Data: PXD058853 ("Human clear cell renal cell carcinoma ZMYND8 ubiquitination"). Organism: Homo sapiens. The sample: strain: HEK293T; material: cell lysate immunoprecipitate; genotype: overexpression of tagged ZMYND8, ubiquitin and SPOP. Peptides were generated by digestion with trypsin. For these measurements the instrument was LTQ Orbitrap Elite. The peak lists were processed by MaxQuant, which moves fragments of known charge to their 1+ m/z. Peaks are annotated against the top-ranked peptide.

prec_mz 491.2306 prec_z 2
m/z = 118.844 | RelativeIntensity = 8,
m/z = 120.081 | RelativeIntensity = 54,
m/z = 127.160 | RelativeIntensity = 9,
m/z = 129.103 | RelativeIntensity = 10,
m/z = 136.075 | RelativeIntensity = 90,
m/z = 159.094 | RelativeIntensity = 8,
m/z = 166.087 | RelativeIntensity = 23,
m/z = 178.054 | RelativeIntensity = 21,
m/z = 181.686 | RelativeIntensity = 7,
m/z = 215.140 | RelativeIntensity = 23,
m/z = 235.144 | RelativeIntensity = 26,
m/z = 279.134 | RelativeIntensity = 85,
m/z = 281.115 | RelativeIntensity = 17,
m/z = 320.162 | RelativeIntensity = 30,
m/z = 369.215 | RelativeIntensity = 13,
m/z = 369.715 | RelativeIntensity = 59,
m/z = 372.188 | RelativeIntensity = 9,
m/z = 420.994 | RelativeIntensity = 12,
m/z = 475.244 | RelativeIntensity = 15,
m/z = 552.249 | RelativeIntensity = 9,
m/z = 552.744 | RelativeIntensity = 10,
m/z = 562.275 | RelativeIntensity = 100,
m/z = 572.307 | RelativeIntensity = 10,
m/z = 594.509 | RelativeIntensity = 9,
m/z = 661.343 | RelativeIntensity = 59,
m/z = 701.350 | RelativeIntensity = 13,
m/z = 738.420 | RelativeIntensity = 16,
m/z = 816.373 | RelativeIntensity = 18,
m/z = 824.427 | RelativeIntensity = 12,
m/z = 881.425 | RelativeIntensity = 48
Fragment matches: imm. F = 120.081, y1 = 166.087, y2 = 281.115, b4 = 372.188, b6 = 572.307, b7 = 701.350, b8 = 816.373
First choice: KGADSLEDF
Estimated confidence: 0.85
Formula: C42H64N10O17
Calculated mass: 980.4451 Da
Intensity explained: 18%
Bond coverage: 4 of 8
Neutral mass: 980.447 Da